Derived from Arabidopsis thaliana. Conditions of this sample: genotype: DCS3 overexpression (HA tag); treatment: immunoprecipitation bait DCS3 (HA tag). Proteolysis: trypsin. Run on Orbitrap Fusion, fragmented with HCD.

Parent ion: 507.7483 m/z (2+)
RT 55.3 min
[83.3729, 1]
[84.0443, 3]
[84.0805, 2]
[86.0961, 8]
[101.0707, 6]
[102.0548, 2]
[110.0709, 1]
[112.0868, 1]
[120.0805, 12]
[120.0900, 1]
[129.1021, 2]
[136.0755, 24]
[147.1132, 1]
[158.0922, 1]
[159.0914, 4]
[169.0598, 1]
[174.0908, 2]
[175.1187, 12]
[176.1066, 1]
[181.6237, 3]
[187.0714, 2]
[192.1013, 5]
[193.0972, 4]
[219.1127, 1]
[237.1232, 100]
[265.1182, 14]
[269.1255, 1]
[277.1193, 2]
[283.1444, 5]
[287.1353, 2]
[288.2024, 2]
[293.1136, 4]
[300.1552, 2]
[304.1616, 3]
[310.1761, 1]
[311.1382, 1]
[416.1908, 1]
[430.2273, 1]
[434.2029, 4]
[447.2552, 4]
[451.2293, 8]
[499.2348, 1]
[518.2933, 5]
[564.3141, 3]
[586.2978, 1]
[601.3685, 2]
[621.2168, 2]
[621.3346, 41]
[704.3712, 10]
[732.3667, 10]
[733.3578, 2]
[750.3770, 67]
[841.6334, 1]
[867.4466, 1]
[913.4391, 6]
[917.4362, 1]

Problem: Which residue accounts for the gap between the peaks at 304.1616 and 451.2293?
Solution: The two peaks differ by 147.0677; this matches phenylalanine (F), residue mass 147.0684.

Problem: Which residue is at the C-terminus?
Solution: Arginine (R).

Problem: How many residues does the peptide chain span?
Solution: The peptide is 8 residues long.

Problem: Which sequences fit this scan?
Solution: TYEGLFER
Conf.: 99%

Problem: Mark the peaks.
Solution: y(1) = 175.1187; y(2) = 304.1616; y(3) = 451.2293; y(4) = 564.3141; y(5) = 621.3346; y(6) = 750.3770; y(7) = 913.4391; b(2) = 265.1182; y(1)-17 = 158.0922; y(2)-17 = 287.1353; y(3)-17 = 434.2029; y(6)-18 = 732.3667; y(6)-17 = 733.3578; a(2) = 237.1232; precursor-17^2 = 499.2348; int(EG-18) = 169.0598; int(EG) = 187.0714; int(FE) = 277.1193; int(YE) = 293.1136; int(EGL) = 300.1552; Imm-E-18 = 84.0443; Imm-L/I = 86.0961; Imm-E = 102.0548; Imm-R-17 = 112.0868; Imm-F = 120.0805; Imm-Y = 136.0755

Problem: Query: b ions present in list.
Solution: b2.

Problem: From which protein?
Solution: Protein ILITYHIA (ILA, F4I893), residues 1058 to 1065; the same sequence is also encoded elsewhere (other genes: 4).

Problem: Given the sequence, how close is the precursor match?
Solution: Error in ppm: +0.2 (calculated m/z 507.7482).

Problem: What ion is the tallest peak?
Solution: m/z 237.1232 represents a(2), namely the first 2 residues (TY), charge 1+, minus CO.